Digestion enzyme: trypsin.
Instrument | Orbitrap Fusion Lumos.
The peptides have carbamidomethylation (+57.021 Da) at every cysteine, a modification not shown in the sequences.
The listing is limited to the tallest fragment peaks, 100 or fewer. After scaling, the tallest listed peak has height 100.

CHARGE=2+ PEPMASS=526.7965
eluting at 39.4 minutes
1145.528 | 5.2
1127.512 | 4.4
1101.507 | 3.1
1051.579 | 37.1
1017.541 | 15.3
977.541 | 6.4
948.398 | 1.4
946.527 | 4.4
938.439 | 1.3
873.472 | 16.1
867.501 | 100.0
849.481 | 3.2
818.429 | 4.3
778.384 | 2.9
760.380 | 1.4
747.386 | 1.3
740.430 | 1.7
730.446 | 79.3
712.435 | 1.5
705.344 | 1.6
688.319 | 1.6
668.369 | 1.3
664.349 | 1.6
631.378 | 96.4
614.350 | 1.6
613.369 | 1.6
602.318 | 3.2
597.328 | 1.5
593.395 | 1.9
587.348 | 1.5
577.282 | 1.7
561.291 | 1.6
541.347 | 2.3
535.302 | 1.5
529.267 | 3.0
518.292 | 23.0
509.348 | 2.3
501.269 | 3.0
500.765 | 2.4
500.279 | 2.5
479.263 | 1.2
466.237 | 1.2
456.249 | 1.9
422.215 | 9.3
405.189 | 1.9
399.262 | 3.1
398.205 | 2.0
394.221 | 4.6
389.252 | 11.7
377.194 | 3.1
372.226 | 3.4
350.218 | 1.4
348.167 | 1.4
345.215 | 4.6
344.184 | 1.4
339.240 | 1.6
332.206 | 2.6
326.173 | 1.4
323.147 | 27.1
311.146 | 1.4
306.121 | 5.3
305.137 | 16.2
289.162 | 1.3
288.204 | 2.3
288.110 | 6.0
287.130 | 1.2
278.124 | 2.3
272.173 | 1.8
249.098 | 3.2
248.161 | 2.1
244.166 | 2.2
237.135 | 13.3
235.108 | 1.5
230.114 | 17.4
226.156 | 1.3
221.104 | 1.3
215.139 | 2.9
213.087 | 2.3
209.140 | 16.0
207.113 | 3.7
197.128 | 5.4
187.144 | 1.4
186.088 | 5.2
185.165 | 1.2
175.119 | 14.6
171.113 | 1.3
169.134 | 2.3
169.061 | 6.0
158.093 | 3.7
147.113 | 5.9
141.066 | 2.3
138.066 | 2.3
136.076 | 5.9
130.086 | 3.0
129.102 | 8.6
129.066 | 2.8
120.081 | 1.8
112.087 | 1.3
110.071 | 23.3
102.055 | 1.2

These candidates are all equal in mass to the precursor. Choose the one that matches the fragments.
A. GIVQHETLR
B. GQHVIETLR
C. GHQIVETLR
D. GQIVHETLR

(B)
Matched b and y ions stand at 7 for A, 12 for B, 8 for C and 8 for D.

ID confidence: firm
Identified fragments: Imm-E at 102.055, Imm-H at 110.071, Imm-R-NH3 at 112.087, a2 at 158.093, b2-NH3 at 169.061, y1 at 175.119, b2 at 186.088, internal TL-CO at 187.144, internal TL-H2O at 197.128, internal HV-CO at 209.140, internal TL at 215.139, internal HV at 237.135, y2 at 288.204, b3-H2O at 305.137, b3-NH3 at 306.121, b3 at 323.147, internal IET-H2O at 326.173, internal IET at 344.184, internal HVI at 350.218, y3-NH3 at 372.226, y3 at 389.252, a4 at 394.221, b4-NH3 at 405.189, b4 at 422.215, internal HVIE at 479.263, y4-H2O at 500.279, y4-NH3 at 501.269, y4 at 518.292, b5 at 535.302, y5-H2O at 613.369, y5-NH3 at 614.350, y5 at 631.378, b6 at 664.349, y6-H2O at 712.435, y6 at 730.446, b7-H2O at 747.386, y7 at 867.501